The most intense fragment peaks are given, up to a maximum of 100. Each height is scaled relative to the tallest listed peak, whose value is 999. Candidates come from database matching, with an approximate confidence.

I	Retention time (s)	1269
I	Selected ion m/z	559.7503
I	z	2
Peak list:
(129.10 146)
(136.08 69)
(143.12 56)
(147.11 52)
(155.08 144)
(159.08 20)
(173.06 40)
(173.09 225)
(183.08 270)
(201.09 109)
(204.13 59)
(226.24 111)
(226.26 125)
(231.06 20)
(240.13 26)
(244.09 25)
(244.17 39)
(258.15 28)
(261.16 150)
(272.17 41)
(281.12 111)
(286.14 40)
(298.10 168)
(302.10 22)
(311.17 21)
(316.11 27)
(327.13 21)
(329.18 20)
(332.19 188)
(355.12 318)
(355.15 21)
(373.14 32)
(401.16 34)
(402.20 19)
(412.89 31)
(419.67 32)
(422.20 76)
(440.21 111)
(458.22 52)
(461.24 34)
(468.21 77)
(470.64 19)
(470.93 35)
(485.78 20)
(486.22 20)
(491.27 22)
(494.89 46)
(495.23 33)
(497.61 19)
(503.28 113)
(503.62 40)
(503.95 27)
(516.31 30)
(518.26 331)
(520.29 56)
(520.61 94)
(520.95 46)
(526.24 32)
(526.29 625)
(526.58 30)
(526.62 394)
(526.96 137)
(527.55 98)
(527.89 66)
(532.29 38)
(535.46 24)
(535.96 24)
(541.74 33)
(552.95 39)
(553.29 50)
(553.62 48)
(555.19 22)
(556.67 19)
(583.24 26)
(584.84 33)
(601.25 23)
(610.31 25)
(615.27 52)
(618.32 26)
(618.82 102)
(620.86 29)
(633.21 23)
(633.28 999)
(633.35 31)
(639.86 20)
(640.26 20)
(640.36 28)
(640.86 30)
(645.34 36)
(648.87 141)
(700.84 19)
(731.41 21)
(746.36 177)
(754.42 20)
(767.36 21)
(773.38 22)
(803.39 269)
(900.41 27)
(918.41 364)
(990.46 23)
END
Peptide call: EADGLDGEAGGK (very high, 99%)
Mass error: -2.4 ppm; Intensity explained: 52%; From protein: Nascent polypeptide-associated complex subunit alpha-like protein 1 (At3g12390, Q9LHG9); Position in protein: 45-56; Species: Arabidopsis thaliana
Peak labels: y_1+ 147.11 | y_2+ 204.13 | y_3+ 261.16 | y_4+ 332.19 | y_5+ 461.24 | y_6+ 518.26 | y_7+ 633.28 | y_8+ 746.36 | y_9+ 803.39 | y_9++ 402.20 | y_10+ 918.41 | y_11++ 495.23 | b_2+ 201.09 | b_3+ 316.11 | b_4+ 373.14 | b_5+ 486.22 | b_6+ 601.25 | y_1-H2O+ 129.10 | y_7-H2O+ 615.27 | y_10-H2O+ 900.41 | b_2-H2O+ 183.08 | b_3-H2O+ 298.10 | b_4-H2O+ 355.12 | b_5-H2O+ 468.21 | b_6-H2O+ 583.24 | b_7-H2O+ 640.26 | a_2+ 173.09 | a_5+ 458.22 | DG internal 173.06 | ADG internal 244.09 | DGL internal 286.14 | DGE internal 302.10 | DGLD internal 401.16

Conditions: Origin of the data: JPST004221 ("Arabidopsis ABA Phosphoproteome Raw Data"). Sample from Arabidopsis thaliana. The sample: strain: Col-0; genotype: wild type; material: root; treatment: abscisic acid (ABA); dose: 50 µM; time: 0 min; extract: phosphopeptide enrichment (HAMMOC). Digestion: trypsin. These are HCD spectra acquired on Q Exactive.